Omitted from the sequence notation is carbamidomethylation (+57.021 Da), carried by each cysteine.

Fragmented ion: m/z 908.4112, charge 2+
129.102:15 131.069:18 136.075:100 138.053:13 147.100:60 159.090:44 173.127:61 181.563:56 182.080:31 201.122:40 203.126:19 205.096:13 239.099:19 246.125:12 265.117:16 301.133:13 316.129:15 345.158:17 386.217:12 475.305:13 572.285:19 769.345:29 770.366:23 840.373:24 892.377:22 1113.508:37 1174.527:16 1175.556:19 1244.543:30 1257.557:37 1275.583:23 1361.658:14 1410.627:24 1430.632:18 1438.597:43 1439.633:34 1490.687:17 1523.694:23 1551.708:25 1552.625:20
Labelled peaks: 182.080 [y1 +Y] | 239.099 [y2 +G] | 769.345 [y6] | 840.373 [y7 +A] | 1113.508 [y9 +CL] | 1244.543 [y10 +M] | 1430.632 [y11 +W] | 201.122 [b2 +SL] | 572.285 [b5 +ANW] | 1175.556 [b10] | 1361.658 [b11 +W] | 1490.687 [b12 +E] | 173.127 [a2] | 316.129 [internal WE] | 345.158 [internal CLA] | 386.217 [internal AKW] | 136.075 [imm. Y] | 159.090 [imm. W]
Call: SLANWMCLAKWESGY
Chance of being right: 99%
Mods: only the fixed ones; Formula: C82H118N20O23S2; Calculated mass: 1814.8120 Da; Precursor error: -2.3 ppm; Share of listed intensity explained: 50%; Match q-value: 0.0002; From protein: Lysozyme C (LYZ, P61626); Location: 42-56; Taxon: Homo sapiens; Measured neutral mass: 1814.808 Da

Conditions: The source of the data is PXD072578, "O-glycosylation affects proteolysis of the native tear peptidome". The sample was obtained from Homo sapiens. Conditions of this sample: material: tear fluid; extract: endogenous peptides (10 kDa filtrate). Proteolytic digestion was not part of the sample preparation. Mass spectrometer Orbitrap Eclipse, fragmentation HCD.